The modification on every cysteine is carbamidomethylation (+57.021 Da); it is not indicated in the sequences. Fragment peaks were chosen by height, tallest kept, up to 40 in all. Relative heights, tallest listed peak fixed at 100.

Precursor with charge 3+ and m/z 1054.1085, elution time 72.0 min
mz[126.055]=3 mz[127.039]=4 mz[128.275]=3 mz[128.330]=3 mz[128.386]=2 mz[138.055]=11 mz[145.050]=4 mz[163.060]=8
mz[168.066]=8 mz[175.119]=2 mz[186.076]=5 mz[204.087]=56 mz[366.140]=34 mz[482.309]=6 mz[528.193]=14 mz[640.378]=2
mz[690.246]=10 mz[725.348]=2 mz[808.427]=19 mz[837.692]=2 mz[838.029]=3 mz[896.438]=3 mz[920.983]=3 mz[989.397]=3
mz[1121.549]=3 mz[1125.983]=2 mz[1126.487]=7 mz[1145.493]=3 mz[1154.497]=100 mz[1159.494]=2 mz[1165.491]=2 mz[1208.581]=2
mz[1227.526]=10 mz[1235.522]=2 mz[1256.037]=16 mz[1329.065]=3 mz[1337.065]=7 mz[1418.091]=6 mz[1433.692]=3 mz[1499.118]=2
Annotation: none made
Call: unidentified

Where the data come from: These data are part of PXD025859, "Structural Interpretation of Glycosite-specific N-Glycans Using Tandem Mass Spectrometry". Recorded for this sample: organism: Mus musculus; material: brain; treatment: hexosaminidase. Protease: trypsin. The instrument was Orbitrap Fusion Lumos, and the fragmentation method was HCD.